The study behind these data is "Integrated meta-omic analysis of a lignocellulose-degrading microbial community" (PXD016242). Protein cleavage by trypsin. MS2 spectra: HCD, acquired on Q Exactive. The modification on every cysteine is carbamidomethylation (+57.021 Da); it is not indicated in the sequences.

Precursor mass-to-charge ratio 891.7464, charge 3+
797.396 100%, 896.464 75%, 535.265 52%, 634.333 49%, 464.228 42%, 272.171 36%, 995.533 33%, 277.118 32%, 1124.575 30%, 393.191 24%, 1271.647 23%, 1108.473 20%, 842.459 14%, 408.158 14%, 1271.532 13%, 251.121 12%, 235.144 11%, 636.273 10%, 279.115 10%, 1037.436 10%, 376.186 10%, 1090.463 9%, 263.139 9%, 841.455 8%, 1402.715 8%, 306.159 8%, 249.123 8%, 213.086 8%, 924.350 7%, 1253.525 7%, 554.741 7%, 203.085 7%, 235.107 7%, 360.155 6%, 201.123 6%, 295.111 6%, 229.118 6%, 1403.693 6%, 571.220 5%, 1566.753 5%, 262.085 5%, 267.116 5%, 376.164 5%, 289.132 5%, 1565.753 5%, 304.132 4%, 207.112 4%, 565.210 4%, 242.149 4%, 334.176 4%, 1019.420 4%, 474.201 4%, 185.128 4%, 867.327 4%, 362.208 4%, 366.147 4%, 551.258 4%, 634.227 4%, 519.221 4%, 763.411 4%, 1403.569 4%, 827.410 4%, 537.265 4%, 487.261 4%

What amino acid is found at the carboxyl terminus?
Arginine, written R.

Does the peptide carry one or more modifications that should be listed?
None.

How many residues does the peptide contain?
24 residues long.

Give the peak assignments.
y2 +MR = 306.159, y3 +S = 393.191, y4 +A = 464.228, y5 +A = 535.265, y6 +V = 634.333, y7 +Y = 797.396, y8 +V = 896.464, y9 +V = 995.533, y10 +E = 1124.575, y11 +F = 1271.647, y13 +YM = 1565.753, b2 +AM = 203.085, b3 +T = 304.132, b5 +CT = 565.210, b8 +SSQ = 867.327, b9 +G = 924.350, b10 +L = 1037.436, b11 +A = 1108.473, b12 +Y = 1271.532, y2-NH3 = 289.132, y3-NH3 = 376.164, b6-H2O = 634.227, b10-H2O = 1019.420, b11-H2O = 1090.463, b12-H2O = 1253.525, int. LA = 185.128, int. EV-CO = 201.123, int. AY-CO = 207.112, int. EV = 229.118, int. AY = 235.107, int. VY-CO = 235.144, int. GLA = 242.149, int. FE-CO = 249.123, int. MF-CO = 251.121, int. TC = 262.085, int. VY = 263.139, int. YM-CO = 267.116, int. FE = 277.118, int. MF = 279.115, int. YM = 295.111, int. YVA = 334.176, int. VVY = 362.208, int. AYM = 366.147, int. FEV = 376.186, int. MFE = 408.158, int. YMFE = 571.220, y13 isotope = 1566.753

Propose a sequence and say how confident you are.
1) AMTCTSSQGLAYMFEVVYVAASMR - high, 99%

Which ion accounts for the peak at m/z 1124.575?
The peak at m/z 1124.575 comes from y10, that is, the last 10 residues (EVVYVAASMR), charge 1+.

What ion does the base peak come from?
m/z 797.396 is labelled y7, which refers to the last 7 residues (YVAASMR), charge 1+.

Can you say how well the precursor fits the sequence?
The mass error is +2.5 ppm, as the calculated m/z is 891.7442.